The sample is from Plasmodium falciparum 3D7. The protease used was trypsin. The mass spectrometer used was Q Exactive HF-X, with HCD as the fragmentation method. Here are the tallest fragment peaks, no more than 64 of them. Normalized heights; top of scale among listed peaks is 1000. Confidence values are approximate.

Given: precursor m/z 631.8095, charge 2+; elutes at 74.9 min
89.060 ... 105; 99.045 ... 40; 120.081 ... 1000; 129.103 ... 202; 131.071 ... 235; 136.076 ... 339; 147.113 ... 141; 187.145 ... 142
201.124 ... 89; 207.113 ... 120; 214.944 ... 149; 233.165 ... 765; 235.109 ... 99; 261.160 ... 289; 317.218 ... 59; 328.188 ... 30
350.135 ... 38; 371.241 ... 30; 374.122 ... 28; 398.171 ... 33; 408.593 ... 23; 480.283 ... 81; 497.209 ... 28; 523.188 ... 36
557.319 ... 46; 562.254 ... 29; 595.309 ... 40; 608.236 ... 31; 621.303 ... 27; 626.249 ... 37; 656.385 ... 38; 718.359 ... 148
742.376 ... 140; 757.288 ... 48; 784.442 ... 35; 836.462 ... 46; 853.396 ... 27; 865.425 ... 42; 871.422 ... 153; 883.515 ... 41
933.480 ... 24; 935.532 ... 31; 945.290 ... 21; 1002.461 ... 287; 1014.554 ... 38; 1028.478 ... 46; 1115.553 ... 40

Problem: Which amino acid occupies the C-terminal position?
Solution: Lysine (K).

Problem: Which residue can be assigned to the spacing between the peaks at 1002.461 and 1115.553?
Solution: A gap of 113.092 fits leucine or isoleucine (L/I), residue mass 113.084.

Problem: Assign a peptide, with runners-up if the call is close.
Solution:
* FLMEFDYAVK | secure

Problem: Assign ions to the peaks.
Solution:
120.081  immonium F
129.103  y1-18
136.076  immonium Y
147.113  y1
207.113  internal YA-28
233.165  a2
235.109  internal YA
261.160  b2
317.218  y3
350.135  internal DYA
480.283  y4
523.188  internal MEFD
595.309  y5
742.376  y6
871.422  y7
1002.461  y8
1115.553  y9

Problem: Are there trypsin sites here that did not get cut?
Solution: Zero.

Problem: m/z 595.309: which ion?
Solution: For m/z 595.309, the assignment is y5: the last 5 residues (DYAVK), charge 1+.

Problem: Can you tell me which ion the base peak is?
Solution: At m/z 120.081: immonium F, corresponding to the immonium ion of phenylalanine.

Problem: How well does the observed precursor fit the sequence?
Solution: The theoretical value, m/z 631.8099, yields a relative error of -0.7 ppm.